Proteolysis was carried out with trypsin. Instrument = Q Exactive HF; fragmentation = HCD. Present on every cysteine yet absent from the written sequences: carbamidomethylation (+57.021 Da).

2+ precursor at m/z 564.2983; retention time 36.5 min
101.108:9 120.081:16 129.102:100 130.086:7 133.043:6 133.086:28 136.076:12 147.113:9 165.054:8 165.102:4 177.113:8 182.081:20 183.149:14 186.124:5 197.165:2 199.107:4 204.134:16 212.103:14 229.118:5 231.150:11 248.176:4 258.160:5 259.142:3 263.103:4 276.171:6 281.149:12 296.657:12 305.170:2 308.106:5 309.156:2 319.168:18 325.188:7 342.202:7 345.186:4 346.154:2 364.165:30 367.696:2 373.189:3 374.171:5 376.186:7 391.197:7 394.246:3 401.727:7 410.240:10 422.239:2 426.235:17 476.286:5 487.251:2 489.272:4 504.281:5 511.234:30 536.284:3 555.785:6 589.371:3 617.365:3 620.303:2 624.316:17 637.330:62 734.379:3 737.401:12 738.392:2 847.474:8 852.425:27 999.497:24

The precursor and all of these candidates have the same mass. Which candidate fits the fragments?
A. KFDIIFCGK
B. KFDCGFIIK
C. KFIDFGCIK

KFDIIFCGK (A). Matched b and y ions by option: 12 for A, 6 for B and 6 for C.

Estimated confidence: confident, 99%
Labelled peaks:
ion	m/z
a1	101.108
immonium F	120.081
y1-H2O	129.102
y1-NH3	130.086
immonium C(cam)	133.043
y1	147.113
y2-H2O	186.124
y2	204.134
a2	248.176
b2-H2O	258.160
b2-NH3	259.142
b2	276.171
internal-DII	342.202
y3-H2O	346.154
y3	364.165
b3-H2O	373.189
b3-NH3	374.171
internal-FDI	376.186
b3	391.197
a4	476.286
b4-NH3	487.251
internal-FDII	489.272
b4	504.281
y4	511.234
prec-NH3++	555.785
a5	589.371
b5	617.365
y5	624.316
y6	737.401
y7	852.425
y8	999.497